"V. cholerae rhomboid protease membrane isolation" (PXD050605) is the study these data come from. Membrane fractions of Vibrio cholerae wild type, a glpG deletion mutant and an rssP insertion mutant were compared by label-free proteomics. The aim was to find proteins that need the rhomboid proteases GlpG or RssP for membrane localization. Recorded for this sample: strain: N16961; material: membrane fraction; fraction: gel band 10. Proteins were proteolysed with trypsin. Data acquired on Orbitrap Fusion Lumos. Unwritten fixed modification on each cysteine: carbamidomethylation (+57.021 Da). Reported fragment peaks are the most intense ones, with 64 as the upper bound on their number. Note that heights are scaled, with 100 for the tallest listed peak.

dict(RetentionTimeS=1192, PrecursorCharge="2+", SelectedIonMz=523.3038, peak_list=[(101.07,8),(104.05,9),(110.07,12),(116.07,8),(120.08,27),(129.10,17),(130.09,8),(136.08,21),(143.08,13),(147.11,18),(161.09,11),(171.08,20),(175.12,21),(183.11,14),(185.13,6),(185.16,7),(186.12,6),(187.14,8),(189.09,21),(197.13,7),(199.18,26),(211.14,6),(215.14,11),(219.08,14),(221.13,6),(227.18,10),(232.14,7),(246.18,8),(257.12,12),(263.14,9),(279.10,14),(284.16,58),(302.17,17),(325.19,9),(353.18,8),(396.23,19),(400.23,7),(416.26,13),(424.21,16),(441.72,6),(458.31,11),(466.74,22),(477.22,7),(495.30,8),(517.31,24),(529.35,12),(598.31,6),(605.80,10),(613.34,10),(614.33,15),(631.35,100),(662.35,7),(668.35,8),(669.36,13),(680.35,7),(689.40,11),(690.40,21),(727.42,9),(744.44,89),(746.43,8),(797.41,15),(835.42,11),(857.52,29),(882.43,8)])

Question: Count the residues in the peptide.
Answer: Residues: 10.

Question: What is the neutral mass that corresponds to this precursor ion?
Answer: The neutral mass is 1044.593 Da, from (m/z − 1.00728) × 2.

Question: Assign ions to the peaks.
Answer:
175.12	y1
232.14	y2
416.26	y4
517.31	y5
631.35	y6
744.44	y7
857.52	y8
189.09	b2
302.17	b3
613.34	y6-18
614.33	y6-17
727.42	y7-17
171.08	b2-18
284.16	b3-18
161.09	a2
185.13	LA internal
187.14	TI-28 internal
197.13	TI-18 internal
199.18	II-28 internal
215.14	TI internal
227.18	II internal

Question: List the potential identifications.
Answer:
1) STIINTLAGR (prob. 99%)

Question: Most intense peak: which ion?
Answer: For m/z 631.35, the assignment is y6: the last 6 residues (NTLAGR), charge 1+.

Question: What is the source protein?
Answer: Ribosome biogenesis GTPase A (VC_A0528, Q9KM60), residues 131 to 140.

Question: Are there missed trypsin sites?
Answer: Count: 0.

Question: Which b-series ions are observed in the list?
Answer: b2 and b3.